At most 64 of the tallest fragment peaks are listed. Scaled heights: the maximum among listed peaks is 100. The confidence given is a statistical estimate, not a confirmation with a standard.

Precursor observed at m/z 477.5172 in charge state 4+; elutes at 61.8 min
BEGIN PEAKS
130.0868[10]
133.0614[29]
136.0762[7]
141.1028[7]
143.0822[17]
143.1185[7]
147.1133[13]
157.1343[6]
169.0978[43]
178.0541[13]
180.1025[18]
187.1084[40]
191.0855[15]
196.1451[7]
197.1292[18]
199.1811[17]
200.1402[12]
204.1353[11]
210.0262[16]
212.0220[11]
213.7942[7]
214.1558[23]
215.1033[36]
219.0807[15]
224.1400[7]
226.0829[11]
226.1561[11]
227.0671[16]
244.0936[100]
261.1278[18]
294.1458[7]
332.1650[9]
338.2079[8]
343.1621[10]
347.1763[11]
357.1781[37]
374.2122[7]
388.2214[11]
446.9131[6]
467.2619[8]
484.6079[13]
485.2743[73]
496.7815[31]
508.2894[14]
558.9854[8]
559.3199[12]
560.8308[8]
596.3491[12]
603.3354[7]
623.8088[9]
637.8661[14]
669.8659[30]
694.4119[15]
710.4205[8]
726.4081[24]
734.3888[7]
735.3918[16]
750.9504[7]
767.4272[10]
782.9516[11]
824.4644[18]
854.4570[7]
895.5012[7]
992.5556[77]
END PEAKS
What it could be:
1. VDQIIM(+15.99)AKPAGGPKPPSGK (99%)
PTMs: oxidation on M6
Chemical formula: C84H143N23O25S
Calculated monoisotopic mass: 1906.0346 Da
Mass error: +2.7 ppm
Protein: T-complex protein 1 subunit theta (CCT8, P50990)
Residues: 521-539
Observed mass: 1906.040 Da
Assignments: 130.09 is y1-NH3, 141.10 is int PA-CO, 147.11 is y1, 169.10 is int PA, 187.11 is a2, 191.09 is int M(+15.99)A-CO, 200.14 is int AK, 204.14 is y2, 215.10 is b2, 219.08 is int M(+15.99)A, 226.16 is int KP, 244.09 is int DQ, 261.13 is int IM(+15.99), 332.17 is int IM(+15.99)A, 343.16 is b3, 347.18 is int M(+15.99)AK, 357.18 is int DQI, 374.21 is int IIM(+15.99), 388.22 is y4, 446.91 is y14³⁺, 467.26 is y5-H2O, 484.61 is y15³⁺, 485.27 is y5, 496.78 is y11²⁺, 508.29 is int PAGGPK, 560.83 is y12²⁺, 596.35 is y13²⁺, 603.34 is y18³⁺, 637.87 is y14-CH4SO²⁺, 669.87 is y14²⁺, 694.41 is y15-CH4SO²⁺, 710.42 is y7, 726.41 is y15²⁺, 750.95 is y16-CH4SO²⁺, 782.95 is y16²⁺, 824.46 is y9, 895.50 is y10, 992.56 is y11

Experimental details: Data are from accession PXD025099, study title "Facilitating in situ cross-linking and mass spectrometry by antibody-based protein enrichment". Sample from Homo sapiens. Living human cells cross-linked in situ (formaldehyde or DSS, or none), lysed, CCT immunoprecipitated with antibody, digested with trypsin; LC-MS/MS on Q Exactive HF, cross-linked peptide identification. The sample: material: cells; treatment: in situ cross-linking with DSS; extract: anti-CCT antibody immunoprecipitation. The protease used was trypsin. Run on Q Exactive HF, fragmented with HCD.